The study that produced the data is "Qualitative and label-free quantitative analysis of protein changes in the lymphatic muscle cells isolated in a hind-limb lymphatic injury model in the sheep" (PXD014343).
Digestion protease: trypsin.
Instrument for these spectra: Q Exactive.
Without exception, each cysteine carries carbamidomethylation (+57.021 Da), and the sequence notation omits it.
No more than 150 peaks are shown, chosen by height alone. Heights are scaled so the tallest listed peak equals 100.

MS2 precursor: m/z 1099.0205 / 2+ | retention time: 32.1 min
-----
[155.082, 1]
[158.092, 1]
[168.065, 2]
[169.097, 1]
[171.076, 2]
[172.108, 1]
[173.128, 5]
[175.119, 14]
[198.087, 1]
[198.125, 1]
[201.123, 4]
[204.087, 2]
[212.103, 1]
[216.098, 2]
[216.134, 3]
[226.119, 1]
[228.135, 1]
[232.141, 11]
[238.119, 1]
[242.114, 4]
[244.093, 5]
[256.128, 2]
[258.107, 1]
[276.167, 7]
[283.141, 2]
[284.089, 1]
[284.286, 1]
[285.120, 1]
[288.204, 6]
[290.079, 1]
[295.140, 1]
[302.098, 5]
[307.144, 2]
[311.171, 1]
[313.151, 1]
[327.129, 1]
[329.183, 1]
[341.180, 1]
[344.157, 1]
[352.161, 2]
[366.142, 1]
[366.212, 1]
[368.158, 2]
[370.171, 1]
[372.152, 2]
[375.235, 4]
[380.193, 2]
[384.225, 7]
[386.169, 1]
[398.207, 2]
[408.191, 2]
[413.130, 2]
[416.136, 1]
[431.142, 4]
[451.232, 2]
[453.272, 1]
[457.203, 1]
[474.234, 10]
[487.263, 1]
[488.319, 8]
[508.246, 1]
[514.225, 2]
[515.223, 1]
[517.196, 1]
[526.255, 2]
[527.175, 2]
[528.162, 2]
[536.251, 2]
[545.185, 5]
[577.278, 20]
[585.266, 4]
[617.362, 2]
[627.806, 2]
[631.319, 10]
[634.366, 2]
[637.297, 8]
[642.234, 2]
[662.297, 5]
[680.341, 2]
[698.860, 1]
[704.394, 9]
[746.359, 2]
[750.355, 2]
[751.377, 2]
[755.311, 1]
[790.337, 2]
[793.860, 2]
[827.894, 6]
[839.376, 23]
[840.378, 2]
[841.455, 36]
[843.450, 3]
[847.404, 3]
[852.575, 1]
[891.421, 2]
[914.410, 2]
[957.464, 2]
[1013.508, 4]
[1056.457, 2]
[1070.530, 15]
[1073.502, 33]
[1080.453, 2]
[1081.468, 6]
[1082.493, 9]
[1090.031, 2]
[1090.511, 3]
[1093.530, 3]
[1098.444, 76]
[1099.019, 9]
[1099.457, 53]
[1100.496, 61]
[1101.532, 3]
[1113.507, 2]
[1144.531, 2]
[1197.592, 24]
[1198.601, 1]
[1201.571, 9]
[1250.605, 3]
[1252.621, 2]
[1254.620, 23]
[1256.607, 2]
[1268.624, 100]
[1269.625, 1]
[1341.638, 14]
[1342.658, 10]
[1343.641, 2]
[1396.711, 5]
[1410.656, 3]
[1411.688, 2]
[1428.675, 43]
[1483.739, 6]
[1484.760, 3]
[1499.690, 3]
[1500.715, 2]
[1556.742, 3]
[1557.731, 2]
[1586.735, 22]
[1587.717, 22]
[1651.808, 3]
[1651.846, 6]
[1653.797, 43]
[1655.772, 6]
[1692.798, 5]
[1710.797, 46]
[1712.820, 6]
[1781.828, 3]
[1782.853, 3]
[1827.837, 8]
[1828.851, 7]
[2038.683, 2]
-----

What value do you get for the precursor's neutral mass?
2196.026 Da [(m/z − 1.00728) × 2].

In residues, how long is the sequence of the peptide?
24 residues.

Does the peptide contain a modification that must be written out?
Nope.

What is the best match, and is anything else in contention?
SLAGSAGPGASSGPSGDHSELVTR 90%

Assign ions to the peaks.
y1 (175.119) | y2 (276.167) | y3 (375.235) | y4 (488.319) | y5 (617.362) | y6 (704.394) | y7 (841.455) | y9 (1013.508) | y11 (1197.592) | y12 (1254.620) | y12^2 (627.806) | y13 (1341.638) | y14 (1428.675) | y15 (1499.690) | y15^2 (750.355) | y16 (1556.742) | y17 (1653.797) | y18 (1710.797) | y19 (1781.828) | y19^2 (891.421) | b2 (201.123) | b4 (329.183) | y1-NH3 (158.092) | y14-H2O (1410.656) | y18-H2O (1692.798) | y18-NH3^2 (847.404) | b4-H2O (311.171) | b5-H2O (398.207) | b7-H2O (526.255) | b9-H2O (680.341) | b10-H2O (751.377) | a2 (173.128) | p-H2O^2 (1090.031) | p-NH3^2 (1090.511) | int(GP) (155.082) | int(AGS-H2O) (198.087) | int(GPG) (212.103) | int(AGS) (216.098) | int(AGP) (226.119) | int(SGP) (242.114) | int(AGPG) (283.141) | int(SAGP) (313.151) | int(PGASSG) (457.203) | y11 iso1 (1198.601)

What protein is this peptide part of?
Elongation factor 1-delta (EEF1D, Q717R8), residues 60 to 83 (not unique: other genes encoding it, 1).

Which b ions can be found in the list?
b2 and b4.

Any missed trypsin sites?
No site was missed.

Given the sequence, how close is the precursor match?
The m/z calculates to 1099.0276, so the error is -6.5 ppm.